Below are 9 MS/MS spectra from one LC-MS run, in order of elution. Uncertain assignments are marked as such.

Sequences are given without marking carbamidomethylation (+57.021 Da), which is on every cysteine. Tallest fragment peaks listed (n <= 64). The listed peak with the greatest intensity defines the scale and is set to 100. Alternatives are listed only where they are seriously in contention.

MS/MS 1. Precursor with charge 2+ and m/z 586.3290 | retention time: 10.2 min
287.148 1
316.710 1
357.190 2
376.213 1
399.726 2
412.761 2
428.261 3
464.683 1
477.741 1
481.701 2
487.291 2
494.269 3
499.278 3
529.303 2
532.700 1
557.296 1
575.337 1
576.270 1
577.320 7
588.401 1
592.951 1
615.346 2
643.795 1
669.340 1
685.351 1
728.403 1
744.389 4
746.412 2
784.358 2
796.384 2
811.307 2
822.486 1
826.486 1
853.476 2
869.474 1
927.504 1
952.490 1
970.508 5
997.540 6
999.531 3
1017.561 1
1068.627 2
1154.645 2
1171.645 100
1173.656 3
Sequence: ALSREQIAQR
ID confidence: 95%
Theoretical neutral mass: 1170.6469 Da
Cleavages seen: 7 of 9
Peaks accounted for:
m/z 357.190: y3-17
m/z 399.726: b7^2+
m/z 428.261: b4
m/z 487.291: y4
m/z 494.269: y8^2+
m/z 499.278: b9^2+
m/z 529.303: a5
m/z 557.296: b5
m/z 577.320: precursor-18^2+
m/z 615.346: y5
m/z 685.351: b6
m/z 744.389: y6
m/z 869.474: b8
m/z 970.508: y8-17
m/z 997.540: b9
m/z 1171.645: precursor

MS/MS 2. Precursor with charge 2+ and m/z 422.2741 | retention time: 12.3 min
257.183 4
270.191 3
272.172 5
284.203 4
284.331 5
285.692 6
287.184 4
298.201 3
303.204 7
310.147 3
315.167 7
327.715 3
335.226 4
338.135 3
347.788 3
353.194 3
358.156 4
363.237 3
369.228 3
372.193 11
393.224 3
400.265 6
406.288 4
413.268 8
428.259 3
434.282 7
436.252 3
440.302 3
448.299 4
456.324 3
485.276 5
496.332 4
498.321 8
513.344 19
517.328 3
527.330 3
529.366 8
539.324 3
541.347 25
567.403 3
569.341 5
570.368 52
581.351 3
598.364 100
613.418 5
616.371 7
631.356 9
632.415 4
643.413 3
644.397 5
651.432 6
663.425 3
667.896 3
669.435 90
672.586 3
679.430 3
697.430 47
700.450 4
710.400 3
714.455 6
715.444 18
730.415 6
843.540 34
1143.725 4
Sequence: GTRLLGVK
ID confidence: 65%
Peaks accounted for:
m/z 287.184: a3
m/z 303.204: y3
m/z 400.265: a4
m/z 413.268: precursor-18^2+
m/z 428.259: b4
m/z 513.344: a5
m/z 529.366: y5
m/z 541.347: b5
m/z 570.368: a6
m/z 598.364: b6
m/z 669.435: a7
m/z 679.430: b7-18
m/z 697.430: b7
m/z 843.540: precursor

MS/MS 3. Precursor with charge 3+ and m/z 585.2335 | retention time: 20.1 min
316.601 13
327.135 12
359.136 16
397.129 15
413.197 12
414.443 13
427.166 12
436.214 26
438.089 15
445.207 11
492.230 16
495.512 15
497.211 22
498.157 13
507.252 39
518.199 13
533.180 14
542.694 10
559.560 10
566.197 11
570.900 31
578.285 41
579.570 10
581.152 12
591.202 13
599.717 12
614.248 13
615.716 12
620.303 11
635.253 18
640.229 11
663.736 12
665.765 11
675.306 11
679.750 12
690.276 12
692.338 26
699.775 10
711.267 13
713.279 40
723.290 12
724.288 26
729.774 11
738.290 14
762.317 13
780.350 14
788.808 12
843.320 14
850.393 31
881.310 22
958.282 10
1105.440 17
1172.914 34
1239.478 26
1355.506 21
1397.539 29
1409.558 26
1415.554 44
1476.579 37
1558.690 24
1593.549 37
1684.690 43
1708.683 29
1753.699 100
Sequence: none found

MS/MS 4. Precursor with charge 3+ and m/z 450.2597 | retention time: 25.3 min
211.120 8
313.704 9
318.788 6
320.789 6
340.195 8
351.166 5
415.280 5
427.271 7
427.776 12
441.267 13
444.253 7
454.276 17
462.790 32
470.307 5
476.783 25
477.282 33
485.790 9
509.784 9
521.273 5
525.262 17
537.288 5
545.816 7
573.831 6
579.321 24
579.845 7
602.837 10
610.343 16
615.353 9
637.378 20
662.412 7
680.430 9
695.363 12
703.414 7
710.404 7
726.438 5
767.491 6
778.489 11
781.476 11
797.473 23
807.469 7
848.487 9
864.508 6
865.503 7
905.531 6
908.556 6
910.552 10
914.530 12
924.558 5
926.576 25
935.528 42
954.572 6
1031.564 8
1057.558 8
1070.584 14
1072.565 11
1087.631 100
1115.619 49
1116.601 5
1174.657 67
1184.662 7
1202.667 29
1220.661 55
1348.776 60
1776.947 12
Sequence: not identified

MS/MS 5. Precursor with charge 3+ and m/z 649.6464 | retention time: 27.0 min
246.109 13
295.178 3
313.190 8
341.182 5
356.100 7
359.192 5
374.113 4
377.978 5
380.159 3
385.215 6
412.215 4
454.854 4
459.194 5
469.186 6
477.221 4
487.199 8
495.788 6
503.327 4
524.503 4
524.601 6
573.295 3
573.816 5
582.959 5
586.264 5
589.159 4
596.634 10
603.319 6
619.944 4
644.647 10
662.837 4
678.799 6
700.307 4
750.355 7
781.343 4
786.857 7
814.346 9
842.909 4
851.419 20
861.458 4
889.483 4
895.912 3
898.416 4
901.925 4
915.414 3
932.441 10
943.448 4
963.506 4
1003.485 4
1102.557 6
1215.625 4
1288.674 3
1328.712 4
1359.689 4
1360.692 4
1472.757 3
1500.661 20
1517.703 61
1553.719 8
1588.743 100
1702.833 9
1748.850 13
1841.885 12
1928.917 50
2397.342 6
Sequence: unidentified

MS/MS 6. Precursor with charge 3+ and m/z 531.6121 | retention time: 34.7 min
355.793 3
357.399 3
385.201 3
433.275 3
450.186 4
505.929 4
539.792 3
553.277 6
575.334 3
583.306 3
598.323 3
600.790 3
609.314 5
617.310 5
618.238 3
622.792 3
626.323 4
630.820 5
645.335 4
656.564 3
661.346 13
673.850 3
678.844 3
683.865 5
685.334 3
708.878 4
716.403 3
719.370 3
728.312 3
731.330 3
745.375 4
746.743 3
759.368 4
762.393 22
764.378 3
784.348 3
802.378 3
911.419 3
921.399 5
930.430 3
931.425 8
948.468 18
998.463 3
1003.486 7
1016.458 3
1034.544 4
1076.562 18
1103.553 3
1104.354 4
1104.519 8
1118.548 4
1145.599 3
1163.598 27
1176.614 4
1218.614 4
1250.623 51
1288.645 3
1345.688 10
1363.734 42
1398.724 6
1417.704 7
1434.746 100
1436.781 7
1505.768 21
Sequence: not identified

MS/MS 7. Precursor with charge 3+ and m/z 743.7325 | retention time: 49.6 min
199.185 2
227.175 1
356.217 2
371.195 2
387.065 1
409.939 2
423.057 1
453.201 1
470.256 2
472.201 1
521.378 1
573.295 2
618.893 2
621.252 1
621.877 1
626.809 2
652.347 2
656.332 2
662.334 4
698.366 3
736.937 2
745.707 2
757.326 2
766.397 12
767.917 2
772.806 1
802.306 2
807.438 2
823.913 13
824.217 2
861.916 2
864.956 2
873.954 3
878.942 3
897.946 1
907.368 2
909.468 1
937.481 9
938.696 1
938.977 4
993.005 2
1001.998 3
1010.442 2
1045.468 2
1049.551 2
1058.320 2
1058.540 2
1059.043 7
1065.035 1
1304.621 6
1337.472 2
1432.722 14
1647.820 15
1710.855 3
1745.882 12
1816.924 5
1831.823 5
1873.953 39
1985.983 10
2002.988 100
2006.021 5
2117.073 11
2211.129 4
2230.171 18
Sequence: unidentified

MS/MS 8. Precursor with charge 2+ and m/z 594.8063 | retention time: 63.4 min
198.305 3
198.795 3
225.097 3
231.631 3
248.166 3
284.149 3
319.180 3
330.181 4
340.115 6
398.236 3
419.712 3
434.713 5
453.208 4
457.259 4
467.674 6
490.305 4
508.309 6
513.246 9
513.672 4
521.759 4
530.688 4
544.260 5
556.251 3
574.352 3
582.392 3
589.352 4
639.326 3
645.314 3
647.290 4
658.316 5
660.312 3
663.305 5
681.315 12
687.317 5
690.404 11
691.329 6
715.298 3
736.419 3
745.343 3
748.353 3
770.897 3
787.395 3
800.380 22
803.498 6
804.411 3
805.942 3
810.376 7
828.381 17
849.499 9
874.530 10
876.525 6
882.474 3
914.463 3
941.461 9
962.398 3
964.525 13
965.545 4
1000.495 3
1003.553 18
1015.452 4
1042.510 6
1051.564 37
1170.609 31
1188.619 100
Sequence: no reliable match

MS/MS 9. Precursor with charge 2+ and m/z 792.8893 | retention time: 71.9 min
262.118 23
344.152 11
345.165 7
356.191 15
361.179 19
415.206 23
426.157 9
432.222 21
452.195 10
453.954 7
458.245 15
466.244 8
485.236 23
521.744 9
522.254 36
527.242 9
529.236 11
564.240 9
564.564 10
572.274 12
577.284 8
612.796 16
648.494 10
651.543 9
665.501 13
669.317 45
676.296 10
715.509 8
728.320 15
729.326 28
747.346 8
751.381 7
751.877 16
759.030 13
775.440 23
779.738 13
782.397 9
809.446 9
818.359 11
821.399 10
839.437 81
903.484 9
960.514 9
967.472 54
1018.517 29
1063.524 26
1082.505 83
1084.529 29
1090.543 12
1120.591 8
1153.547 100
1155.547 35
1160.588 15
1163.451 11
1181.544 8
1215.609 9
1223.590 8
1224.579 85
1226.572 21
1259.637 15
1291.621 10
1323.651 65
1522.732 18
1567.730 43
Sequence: unknown

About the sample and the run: The proteins underwent trypsin digestion. Data acquired on timsTOF Pro.